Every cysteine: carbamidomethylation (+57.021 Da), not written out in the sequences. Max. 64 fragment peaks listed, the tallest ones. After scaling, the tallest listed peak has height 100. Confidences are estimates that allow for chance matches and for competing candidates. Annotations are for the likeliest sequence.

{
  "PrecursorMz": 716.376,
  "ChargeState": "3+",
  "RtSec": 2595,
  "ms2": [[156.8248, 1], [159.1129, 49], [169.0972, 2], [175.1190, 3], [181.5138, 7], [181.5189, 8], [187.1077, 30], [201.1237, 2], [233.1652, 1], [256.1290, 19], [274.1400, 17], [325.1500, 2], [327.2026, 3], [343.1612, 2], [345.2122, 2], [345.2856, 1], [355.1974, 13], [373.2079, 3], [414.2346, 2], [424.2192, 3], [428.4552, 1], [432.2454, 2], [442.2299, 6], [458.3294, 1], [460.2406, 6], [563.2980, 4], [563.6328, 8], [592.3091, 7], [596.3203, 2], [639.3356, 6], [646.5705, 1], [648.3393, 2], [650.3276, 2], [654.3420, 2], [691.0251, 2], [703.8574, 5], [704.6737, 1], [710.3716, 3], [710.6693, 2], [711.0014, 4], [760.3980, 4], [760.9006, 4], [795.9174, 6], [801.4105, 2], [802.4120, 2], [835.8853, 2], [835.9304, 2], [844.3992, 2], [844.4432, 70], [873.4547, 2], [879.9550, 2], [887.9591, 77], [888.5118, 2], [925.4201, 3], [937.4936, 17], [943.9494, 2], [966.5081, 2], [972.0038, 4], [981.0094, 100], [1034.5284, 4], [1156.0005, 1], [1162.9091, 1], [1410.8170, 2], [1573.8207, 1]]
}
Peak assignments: 175.12 y1 +R, 650.33 y6, 1034.53 y10, 639.34 y12++ +SR, 703.86 y13++ +E, 760.40 y14++ +L, 795.92 y15++ +A, 844.44 y16++ +P, 887.96 y17++ +S, 981.01 y19++ +SV, 654.34 y19+++, 187.11 b2 +SV, 274.14 b3 +S, 373.21 b4 +V, 460.24 b5 +S, 835.93 y16-NH3++, 972.00 y19-H2O++, 169.10 b2-H2O, 256.13 b3-H2O, 355.20 b4-H2O, 442.23 b5-H2O, 159.11 a2, 345.21 a4, 432.25 a5, 710.37 parent-H2O+++, 201.12 int. LS, 760.90 y14++ isotope
Best hit: SVSVSPALESRPLSSMASSVR [very strong]
PTMs: none | Formula: C89H155N27O32S | Matched intensity: 80% | Backbone bonds with an ion: 11 of 20 | Source protein: Uncharacterized protein (CHLRE_12g496100v5, A8JGP1) | Position in protein: 206-226 | Protein's organism: Chlamydomonas reinhardtii | Observed mass: 2146.106 Da | Order not shown by the fragments: S1-V2, S10-R11, P12-S15, M16-V20

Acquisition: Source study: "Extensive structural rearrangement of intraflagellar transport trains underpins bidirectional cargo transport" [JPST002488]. Species sampled: Chlamydomonas reinhardtii. The study determines the structure of retrograde intraflagellar transport trains in Chlamydomonas cilia using cryo-electron tomography and in situ cross-linking mass spectrometry. Cilia from a temperature-sensitive dynein-2 mutant, shifted to the restrictive temperature to enrich retrograde trains, were cross-linked with DSSO during deciliation. Size-exclusion fractions of the digest were analysed by LC-MS in two independent preparations. The sample: strain: CC-4422 (dhc1b-3, mt+); genotype: dhc1b-3 temperature-sensitive dynein-2 heavy chain mutant; material: cilia; treatment: 34 °C for 10 hours, in situ DSSO cross-linking; medium: Tris-acetate-phosphate (TAP); extract: DSSO cross-linked peptides, size exclusion chromatography fraction; fraction: SEC C4. The enzyme used for digestion was trypsin. The experiment used Orbitrap Eclipse as its mass spectrometer.